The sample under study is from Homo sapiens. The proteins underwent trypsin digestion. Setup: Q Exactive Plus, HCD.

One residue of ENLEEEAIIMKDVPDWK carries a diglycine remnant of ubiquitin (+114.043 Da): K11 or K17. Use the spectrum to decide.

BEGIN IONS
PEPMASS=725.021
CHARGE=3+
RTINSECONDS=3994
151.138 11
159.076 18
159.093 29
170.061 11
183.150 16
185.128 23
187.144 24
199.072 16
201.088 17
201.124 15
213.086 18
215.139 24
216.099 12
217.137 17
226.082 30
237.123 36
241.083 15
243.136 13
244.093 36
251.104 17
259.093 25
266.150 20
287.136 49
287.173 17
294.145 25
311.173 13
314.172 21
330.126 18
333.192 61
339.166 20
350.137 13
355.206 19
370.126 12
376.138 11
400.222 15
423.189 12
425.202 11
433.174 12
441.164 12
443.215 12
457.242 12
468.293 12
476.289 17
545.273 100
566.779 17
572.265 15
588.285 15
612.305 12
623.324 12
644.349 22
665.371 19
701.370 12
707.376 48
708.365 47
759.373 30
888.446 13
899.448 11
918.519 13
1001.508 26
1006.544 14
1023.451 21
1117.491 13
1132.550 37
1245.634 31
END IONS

The ion evidence from y2 at 333.192, y4 at 545.273 and y6 at 759.373 matches a modified K11 and not a modification on K17. The modification sits at K11, so the peptide is ENLEEEAIIMK(+114.04)DVPDWK.

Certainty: 0.99
Peak annotations: immonium W 159.093, a2 216.099, b2-H2O 226.082, b2 244.093, EAI internal 314.172, y2 333.192, b3-H2O 339.166, EEAI internal 443.215, K(+114.04)DV internal 457.242, y4 545.273, y8^2 566.779, MK(+114.04)DV internal 588.285, y9^2 623.324, y5 644.349, y6 759.373, y7 1001.508, y8 1132.550, y9 1245.634